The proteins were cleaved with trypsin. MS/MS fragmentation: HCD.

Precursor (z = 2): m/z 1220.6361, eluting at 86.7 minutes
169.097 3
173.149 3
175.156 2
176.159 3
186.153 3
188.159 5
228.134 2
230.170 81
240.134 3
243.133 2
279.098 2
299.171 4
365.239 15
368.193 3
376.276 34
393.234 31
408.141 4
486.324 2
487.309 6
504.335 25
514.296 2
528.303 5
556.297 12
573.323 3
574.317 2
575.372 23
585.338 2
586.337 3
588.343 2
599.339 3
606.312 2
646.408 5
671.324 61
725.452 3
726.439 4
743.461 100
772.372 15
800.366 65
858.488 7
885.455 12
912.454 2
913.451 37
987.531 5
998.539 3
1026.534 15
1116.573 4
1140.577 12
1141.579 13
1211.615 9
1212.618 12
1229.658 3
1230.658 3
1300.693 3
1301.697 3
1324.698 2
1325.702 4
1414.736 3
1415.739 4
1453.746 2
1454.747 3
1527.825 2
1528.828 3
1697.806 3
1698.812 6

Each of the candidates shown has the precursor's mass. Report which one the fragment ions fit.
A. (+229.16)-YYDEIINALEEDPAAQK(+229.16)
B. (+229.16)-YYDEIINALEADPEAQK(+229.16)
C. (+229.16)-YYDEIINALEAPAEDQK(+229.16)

A. Matches (b and y ions) = 23 for A, 19 for B and 18 for C.

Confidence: confident, 99%
Ion assignments: y1 376.276 | y2 504.335 | y3 575.372 | y4 646.408 | y5 743.461 | y6 858.488 | y7 987.531 | y8 1116.573 | y9 1229.658 | y10 1300.693 | y11 1414.736 | y12 1527.825 | b1 393.234 | b2 556.297 | b3 671.324 | b4 800.366 | b5 913.451 | b6 1026.534 | b7 1140.577 | b8 1211.615 | b9 1324.698 | b10 1453.746 | b12 1697.806 | y2-H2O 486.324 | y2-NH3 487.309 | y5-NH3 726.439 | a1 365.239 | a2 528.303 | a4 772.372 | a5 885.455 | a6 998.539 | int. PA 169.097 | int. IN 228.134 | int. PAA 240.134 | int. EI 243.133 | int. YD 279.098 | int. INA 299.171 | int. PAAQ 368.193 | int. YDE 408.141 | tag ion 230.170 | b7 isotope 1141.579 | b8 isotope 1212.618 | y9 isotope 1230.658 | y10 isotope 1301.697 | b9 isotope 1325.702 | y11 isotope 1415.739 | b10 isotope 1454.747 | y12 isotope 1528.828